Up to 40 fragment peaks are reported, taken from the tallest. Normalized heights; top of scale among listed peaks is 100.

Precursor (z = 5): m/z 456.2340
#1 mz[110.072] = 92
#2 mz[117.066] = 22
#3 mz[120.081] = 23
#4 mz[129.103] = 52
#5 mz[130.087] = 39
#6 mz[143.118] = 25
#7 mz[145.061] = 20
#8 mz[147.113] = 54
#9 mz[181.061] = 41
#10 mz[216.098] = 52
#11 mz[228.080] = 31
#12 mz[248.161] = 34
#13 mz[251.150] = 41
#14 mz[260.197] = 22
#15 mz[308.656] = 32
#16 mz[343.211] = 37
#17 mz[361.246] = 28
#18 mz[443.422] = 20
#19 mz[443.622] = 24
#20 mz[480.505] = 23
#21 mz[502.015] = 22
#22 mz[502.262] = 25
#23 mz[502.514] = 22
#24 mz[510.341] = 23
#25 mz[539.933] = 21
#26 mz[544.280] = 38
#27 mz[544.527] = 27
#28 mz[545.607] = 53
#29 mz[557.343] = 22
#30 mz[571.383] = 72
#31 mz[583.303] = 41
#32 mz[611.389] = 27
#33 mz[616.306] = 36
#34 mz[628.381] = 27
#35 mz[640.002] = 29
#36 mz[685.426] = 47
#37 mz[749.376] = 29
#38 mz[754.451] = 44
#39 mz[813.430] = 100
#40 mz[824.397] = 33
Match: SQGSGILHYAHGDSQQTHLLK
Match confidence: 0.90
PTMs: none
Chemical formula: C98H153N31O32
Calculated mass: 2276.1298 Da
Precursor error: +1.7 ppm
Bonds covered: 9 of 20
Order not shown by the fragments: S1-Q2, G3-S4, G5-I6, Y9-Q16, H18-L19
Fragment assignments:
#1 mz[110.072] = 92 H immonium
#2 mz[117.066] = 22 ?
#3 mz[120.081] = 23 ?
#4 mz[129.103] = 52 y1-H2O
#5 mz[130.087] = 39 y1-NH3
#6 mz[143.118] = 25 ?
#7 mz[145.061] = 20 ?
#8 mz[147.113] = 54 y1
#9 mz[181.061] = 41 ?
#10 mz[216.098] = 52 b2
#11 mz[228.080] = 31 ?
#12 mz[248.161] = 34 ?
#13 mz[251.150] = 41 ?
#14 mz[260.197] = 22 y2
#15 mz[308.656] = 32 ?
#16 mz[343.211] = 37 ?
#17 mz[361.246] = 28 ?
#18 mz[443.422] = 20 ?
#19 mz[443.622] = 24 ?
#20 mz[480.505] = 23 ?
#21 mz[502.015] = 22 ?
#22 mz[502.262] = 25 ?
#23 mz[502.514] = 22 ?
#24 mz[510.341] = 23 y4
#25 mz[539.933] = 21 ?
#26 mz[544.280] = 38 ?
#27 mz[544.527] = 27 ?
#28 mz[545.607] = 53 y14+++
#29 mz[557.343] = 22 ?
#30 mz[571.383] = 72 ?
#31 mz[583.303] = 41 y15+++
#32 mz[611.389] = 27 y5
#33 mz[616.306] = 36 ?
#34 mz[628.381] = 27 ?
#35 mz[640.002] = 29 y17+++
#36 mz[685.426] = 47 ?
#37 mz[749.376] = 29 y13++
#38 mz[754.451] = 44 ?
#39 mz[813.430] = 100 ?
#40 mz[824.397] = 33 ?

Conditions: Species: Homo sapiens. The fragmentation method was HCD.